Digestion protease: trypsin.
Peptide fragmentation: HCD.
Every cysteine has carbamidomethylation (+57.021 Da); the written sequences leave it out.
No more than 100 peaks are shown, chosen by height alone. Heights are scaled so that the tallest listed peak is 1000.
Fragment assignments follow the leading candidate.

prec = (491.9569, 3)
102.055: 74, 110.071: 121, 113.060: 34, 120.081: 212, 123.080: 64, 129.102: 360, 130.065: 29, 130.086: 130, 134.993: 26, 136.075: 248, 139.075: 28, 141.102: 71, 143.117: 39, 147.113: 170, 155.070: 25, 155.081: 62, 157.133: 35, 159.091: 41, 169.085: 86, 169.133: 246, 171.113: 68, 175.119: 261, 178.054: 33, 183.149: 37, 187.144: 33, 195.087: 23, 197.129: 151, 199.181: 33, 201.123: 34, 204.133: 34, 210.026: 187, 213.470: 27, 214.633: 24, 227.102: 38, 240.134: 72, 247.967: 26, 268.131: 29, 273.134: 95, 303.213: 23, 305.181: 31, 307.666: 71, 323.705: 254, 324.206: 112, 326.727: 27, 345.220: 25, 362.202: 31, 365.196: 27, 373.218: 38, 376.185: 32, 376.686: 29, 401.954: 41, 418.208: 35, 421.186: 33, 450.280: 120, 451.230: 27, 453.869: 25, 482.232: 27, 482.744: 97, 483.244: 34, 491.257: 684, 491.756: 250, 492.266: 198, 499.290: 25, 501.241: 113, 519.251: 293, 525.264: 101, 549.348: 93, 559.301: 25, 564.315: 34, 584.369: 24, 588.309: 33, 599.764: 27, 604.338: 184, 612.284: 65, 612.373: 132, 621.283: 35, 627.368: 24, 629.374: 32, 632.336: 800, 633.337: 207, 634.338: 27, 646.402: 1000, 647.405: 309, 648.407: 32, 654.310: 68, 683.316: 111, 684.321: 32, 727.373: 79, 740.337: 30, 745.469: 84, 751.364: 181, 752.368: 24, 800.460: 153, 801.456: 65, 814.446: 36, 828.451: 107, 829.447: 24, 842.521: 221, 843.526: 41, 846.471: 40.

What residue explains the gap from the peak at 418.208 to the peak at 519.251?
They sit 101.043 apart, and that matches threonine (T) (residue mass 101.048).

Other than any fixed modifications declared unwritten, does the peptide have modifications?
Modifications to report: none.

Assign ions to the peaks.
mz,ion
175.119,y1
303.213,y2
450.280,y3
549.348,y4
646.402,y5
323.705,y5(2+)
745.469,y6
842.521,y7
418.208,b4
519.251,b5
632.336,b6
365.196,b7(2+)
828.451,b8
629.374,y5-NH3
501.241,b5-H2O
307.666,b6-H2O(2+)
491.257,a5
604.338,a6
800.460,a8
169.133,internal PV-CO
197.129,internal PV
120.081,Imm-F
324.206,y5(2+)+i
633.337,b6+i
634.338,b6+2i
647.405,y5+i
648.407,y5+2i
801.456,a8+i
829.447,b8+i
843.526,y7+i

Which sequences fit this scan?
RSSSTLPVPVFKR
Confidence: 0.99

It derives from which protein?
C-X-C motif chemokine 13 (CXCL13, O43927), residues 94 to 106.